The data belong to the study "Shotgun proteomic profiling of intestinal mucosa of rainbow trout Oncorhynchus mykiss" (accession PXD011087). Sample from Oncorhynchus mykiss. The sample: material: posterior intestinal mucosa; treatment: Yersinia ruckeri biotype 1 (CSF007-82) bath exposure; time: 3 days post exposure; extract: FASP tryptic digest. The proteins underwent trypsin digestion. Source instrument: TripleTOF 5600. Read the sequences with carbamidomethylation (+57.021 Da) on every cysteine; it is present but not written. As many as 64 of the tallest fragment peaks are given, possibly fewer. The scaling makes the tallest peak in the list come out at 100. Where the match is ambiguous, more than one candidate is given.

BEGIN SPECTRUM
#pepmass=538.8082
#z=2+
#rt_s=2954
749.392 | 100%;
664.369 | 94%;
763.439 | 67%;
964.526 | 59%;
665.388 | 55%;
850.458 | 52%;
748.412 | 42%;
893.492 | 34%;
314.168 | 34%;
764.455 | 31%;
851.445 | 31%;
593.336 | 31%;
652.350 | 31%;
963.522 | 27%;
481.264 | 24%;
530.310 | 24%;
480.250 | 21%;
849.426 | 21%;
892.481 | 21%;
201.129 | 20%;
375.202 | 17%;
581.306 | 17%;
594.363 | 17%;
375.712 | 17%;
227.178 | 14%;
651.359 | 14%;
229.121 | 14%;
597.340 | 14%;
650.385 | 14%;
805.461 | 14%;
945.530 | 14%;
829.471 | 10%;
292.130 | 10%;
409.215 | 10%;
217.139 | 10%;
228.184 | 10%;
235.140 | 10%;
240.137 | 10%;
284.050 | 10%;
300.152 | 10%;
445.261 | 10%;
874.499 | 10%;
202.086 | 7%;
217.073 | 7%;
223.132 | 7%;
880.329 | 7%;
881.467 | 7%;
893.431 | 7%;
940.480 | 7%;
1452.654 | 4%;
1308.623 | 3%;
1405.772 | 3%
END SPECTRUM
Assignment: LAEVALAYAR
Estimated confidence: 0.99
Modified residues: none
Molecular formula: C49H81N13O14
Precursor mass error: -0.7 ppm
Cleavages seen: 7 of 9
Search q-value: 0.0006
Observed mass: 1075.602 Da
Peaks accounted for:
* 300.152 = AEV internal
* 314.168 = b3
* 409.215 = y3
* 480.250 = y4
* 593.336 = y5
* 650.385 = b7-H2O
* 664.369 = y6
* 763.439 = y7
* 892.481 = y8
* 963.522 = y9